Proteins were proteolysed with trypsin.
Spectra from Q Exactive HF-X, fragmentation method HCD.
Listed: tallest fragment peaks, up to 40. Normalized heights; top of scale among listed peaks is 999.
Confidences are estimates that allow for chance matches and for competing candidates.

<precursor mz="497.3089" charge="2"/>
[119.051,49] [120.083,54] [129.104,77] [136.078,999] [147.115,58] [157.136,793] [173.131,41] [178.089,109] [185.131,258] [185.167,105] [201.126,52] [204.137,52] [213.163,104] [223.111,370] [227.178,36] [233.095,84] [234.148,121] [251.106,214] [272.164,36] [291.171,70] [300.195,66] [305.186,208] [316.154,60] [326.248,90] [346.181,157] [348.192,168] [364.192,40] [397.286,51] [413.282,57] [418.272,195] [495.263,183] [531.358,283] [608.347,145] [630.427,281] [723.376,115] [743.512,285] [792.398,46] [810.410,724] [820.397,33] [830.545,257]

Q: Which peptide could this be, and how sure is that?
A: YSLVIIASK
Confidence in the match: near certain, 98%
Other possibilities: nothing close

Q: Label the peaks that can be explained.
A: 129.104 y1-18, 136.078 immonium Y, 147.115 y1, 185.167 internal LV-28, 201.126 y4-17(2+), 213.163 internal LV, 223.111 a2, 227.178 internal II, 233.095 b2-18, 234.148 y2, 251.106 b2, 300.195 internal SLV, 305.186 y3, 326.248 internal LVI, 346.181 b3-18, 364.192 b3, 397.286 internal VIIA, 413.282 internal SLVI, 418.272 y4, 531.358 y5, 630.427 y6, 743.512 y7, 830.545 y8
Another precursor seems to contribute: ALSDLFGSGK/2 at m/z 497.77, with 185.131 b2, 204.137 y2, 272.164 b3, 291.171 y3, 348.192 y4, 495.263 y5, 608.347 y6, 723.376 y7, 810.410 y8